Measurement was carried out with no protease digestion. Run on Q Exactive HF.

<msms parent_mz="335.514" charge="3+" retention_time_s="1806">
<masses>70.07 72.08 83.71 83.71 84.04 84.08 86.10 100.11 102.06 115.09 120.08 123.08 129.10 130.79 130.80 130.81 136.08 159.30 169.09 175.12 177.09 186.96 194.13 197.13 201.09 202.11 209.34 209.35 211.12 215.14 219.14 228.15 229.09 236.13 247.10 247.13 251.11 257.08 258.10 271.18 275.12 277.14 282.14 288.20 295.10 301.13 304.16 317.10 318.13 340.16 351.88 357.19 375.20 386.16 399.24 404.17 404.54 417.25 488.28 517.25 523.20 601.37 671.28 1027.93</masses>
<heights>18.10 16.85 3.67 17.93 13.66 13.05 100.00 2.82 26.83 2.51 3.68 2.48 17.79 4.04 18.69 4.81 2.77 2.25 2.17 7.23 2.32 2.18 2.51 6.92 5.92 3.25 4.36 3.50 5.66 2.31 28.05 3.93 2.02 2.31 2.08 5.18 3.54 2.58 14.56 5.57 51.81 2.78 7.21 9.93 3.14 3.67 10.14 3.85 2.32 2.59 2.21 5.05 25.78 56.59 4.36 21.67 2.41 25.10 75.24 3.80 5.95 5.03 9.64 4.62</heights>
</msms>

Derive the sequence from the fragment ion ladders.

The precursor at m/z 335.514, charge 3+, has a neutral mass of 1003.520 Da.

y ions in order from the C-terminus, measured from water plus a proton (19.018):
y2 288.20: +269.18 = a gap (could be L/I + R, in either order)
y3 417.25: +129.05 = E
y4 488.28: +71.03 = A
y5 601.37: +113.09 = L/I
Delta (MH+ - last y): 403.16 = an open gap

b ladder, read from the N-terminal end, beginning with a proton (1.007):
b2 275.12: +274.11 = a gap consistent with H + H
b3 404.17: +129.05 = E
b4 517.25: +113.08 = L/I

That gives <gap 274.11>ELAE<gap 269.18>; these steps do not settle the rest. Any L could be I.

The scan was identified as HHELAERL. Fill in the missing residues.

HH weighs 274.118, for the gap of 274.11.
RL weighs 269.185, for the gap of 269.18.
The peptide's calculated mass is 1003.520 Da.

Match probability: 99%
Ions assigned: 84.04 [Imm-E-H2O] | 86.10 [Imm-L/I] | 102.06 [Imm-E] | 201.09 [internal AE] | 247.13 [a2] | 271.18 [y2-NH3] | 275.12 [b2] | 288.20 [y2] | 357.19 [internal AER] | 386.16 [b3-H2O] | 399.24 [y3-H2O] | 404.17 [b3] | 417.25 [y3] | 488.28 [y4] | 517.25 [b4] | 601.37 [y5]